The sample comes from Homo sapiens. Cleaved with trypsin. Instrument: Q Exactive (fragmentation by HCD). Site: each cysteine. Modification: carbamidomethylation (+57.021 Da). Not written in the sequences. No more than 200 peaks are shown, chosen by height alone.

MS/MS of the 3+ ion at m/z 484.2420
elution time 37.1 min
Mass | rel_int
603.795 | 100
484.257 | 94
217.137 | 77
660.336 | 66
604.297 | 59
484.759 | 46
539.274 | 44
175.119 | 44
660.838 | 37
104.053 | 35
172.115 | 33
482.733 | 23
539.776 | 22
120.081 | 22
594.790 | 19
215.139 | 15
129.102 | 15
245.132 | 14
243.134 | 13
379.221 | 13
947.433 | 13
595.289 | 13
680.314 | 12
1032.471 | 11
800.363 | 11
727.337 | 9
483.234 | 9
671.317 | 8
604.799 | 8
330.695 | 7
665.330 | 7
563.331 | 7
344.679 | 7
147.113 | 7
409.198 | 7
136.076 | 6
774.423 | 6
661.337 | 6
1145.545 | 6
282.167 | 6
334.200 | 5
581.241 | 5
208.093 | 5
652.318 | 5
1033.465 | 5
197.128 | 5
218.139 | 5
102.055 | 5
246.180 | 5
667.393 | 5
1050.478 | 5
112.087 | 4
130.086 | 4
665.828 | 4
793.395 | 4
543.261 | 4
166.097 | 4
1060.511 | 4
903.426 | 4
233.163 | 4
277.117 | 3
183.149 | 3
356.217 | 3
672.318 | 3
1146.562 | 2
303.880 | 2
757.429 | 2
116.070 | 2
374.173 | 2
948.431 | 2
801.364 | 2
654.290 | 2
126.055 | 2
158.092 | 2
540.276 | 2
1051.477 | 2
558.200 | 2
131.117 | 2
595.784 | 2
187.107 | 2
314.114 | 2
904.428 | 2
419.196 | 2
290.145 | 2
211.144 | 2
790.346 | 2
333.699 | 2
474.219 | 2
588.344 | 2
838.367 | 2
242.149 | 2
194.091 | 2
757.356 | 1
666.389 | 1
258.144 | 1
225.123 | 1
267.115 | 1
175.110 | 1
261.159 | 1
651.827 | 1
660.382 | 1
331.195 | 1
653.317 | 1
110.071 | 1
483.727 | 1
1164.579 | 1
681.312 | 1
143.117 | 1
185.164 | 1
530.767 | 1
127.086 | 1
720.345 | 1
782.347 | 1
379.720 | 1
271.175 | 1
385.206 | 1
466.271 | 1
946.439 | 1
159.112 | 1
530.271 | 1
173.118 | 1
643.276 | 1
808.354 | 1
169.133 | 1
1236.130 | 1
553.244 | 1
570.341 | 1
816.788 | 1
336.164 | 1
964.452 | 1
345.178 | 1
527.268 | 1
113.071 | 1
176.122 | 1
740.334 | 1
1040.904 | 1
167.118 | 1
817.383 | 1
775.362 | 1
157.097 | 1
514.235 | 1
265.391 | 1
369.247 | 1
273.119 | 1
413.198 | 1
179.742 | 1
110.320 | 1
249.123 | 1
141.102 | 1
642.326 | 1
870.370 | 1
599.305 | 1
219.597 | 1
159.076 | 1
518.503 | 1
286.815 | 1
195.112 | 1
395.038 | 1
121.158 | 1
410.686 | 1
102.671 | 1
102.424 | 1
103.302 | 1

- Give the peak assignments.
  - 102.055: immonium E
- 104.053: immonium M
- 112.087: immonium R-NH3
- 120.081: immonium F
- 158.092: y1-NH3
- 175.119: y1
- 176.122: y1 iso1
- 215.139: internal LE-CO
- 217.137: a2
- 218.139: a2 iso1
- 225.123: internal LE-H2O
- 233.163: internal LF-CO
- 243.134: internal LE
- 245.132: b2
- 249.123: internal FE-CO
- 261.159: internal LF
- 273.119: y2-NH3
- 277.117: internal FE
- 290.145: y2
- 336.164: y5-NH3++
- 344.679: y5++
- 345.178: y5++ iso1
- 356.217: internal LEL
- 374.173: b3
- 409.198: y6++
- 474.219: y7-NH3++
- 514.235: internal QNRD
- 530.271: y8-H2O++
- 539.274: y8++
- 539.776: y8++ iso1
- 540.276: y8++ iso2
- 543.261: y4-NH3
- 594.790: y9-H2O++
- 595.289: y9-H2O++ iso1
- 603.795: y9++
- 604.297: y9++ iso1
- 604.799: y9++ iso2
- 651.827: y10-NH3++
- 660.336: y10++
- 660.838: y10++ iso1
- 661.337: y10++ iso2
- 671.317: y5-NH3
- 672.318: y5-NH3 iso1
- 800.363: y6-NH3
- 801.364: y6-NH3 iso1
- 817.383: y6
- 946.439: y7-H2O
- 947.433: y7-NH3
- 948.431: y7-NH3 iso1
- 964.452: y7
- 1060.511: y8-NH3

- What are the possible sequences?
  1. MLELFEQNRDR - 0.99